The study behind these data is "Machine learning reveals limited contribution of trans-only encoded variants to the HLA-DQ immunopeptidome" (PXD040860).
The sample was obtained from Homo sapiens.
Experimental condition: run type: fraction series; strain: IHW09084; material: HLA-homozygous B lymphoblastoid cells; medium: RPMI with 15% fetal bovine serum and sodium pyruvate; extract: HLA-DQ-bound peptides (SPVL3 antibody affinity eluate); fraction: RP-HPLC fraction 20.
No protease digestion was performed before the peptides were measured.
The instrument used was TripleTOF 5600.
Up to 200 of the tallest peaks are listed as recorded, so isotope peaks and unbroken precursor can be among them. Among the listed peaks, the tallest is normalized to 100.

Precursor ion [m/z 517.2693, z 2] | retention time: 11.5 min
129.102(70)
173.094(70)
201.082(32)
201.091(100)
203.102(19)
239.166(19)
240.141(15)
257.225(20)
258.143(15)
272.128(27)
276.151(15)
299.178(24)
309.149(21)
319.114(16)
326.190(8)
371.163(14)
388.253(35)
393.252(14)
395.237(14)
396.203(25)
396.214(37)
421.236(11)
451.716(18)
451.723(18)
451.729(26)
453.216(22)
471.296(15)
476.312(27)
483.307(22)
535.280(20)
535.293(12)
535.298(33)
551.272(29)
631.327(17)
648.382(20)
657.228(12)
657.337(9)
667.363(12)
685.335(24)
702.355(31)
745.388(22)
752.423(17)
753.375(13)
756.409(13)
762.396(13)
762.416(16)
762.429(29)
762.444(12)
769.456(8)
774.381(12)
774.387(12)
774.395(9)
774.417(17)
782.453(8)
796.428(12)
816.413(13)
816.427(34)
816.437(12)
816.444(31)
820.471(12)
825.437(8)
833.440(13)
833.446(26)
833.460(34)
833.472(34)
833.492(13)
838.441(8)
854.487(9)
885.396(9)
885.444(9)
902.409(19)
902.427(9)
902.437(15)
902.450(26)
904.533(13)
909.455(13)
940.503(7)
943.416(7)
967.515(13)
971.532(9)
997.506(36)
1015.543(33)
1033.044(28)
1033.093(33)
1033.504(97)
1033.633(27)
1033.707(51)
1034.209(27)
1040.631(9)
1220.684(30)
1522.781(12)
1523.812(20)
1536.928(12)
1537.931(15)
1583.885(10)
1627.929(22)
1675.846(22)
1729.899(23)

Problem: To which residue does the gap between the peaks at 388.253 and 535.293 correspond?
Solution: For a gap of 147.040, the match is methionine (M) with oxidation, with residue mass 147.035.

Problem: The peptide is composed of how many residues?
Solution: Residue count: 9.

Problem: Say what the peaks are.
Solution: 388.253 y3 +KQL, 535.293 y4 +M(ox), 648.382 y5 +L, 762.416 y6 +N, 833.460 y7 +A, 201.091 b2 +AE, 272.128 b3 +A, 774.381 b7, 902.437 b8 +Q, 451.723 b8^2, 471.296 y4-CH4SO, 745.388 y6-NH3, 769.456 y7-CH4SO, 816.427 y7-NH3, 838.441 b8-CH4SO, 885.396 b8-NH3, 173.094 a2

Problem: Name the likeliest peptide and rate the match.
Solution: AEANLM(ox)KQL
Assignment confidence: 0.99